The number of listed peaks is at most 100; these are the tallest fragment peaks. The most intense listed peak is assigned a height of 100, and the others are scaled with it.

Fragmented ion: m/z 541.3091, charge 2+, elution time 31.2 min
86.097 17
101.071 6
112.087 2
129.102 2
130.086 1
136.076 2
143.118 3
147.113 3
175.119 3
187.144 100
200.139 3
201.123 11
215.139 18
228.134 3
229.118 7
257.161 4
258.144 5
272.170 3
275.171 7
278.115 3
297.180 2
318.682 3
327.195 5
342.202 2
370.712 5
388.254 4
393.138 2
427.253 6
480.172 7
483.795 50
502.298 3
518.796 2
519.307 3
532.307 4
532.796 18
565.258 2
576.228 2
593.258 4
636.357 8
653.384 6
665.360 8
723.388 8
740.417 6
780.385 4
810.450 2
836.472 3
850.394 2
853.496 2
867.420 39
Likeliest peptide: DLISPRQPR [99%]
Precursor error: -0.3 ppm; Share of listed intensity explained: 45%; From protein: Transcription factor E2F7 (E2F7, Q96AV8); Location: 10-18; Measured neutral mass: 1080.604 Da
Identified fragments: y1 at 175.119; y2 at 272.170; y5 at 653.384; y5^2 at 327.195; y6 at 740.417; y6^2 at 370.712; y7 at 853.496; y7^2 at 427.253; y8^2 at 483.795; b2 at 229.118; b3 at 342.202; b7 at 810.450; y5-NH3 at 636.357; y5-NH3^2 at 318.682; y6-NH3 at 723.388; y7-NH3 at 836.472; b6-NH3 at 665.360; a2 at 201.123; precursor-H2O^2 at 532.307; precursor-NH3^2 at 532.796; Imm-L/I at 86.097; Imm-Q at 101.071; Imm-R-NH3 at 112.087

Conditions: The sample comes from Homo sapiens. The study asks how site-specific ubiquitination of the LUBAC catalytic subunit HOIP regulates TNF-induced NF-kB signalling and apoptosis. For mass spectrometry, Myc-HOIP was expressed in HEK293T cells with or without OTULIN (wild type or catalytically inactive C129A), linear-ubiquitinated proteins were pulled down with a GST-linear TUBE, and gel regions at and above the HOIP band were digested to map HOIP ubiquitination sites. Experimental condition: strain: HEK293T; material: cells; extract: GST-linear TUBE pulldown, in-gel tryptic digest. Digestion of the proteins employed trypsin. The mass spectrometer used was Q Exactive, with HCD as the fragmentation method.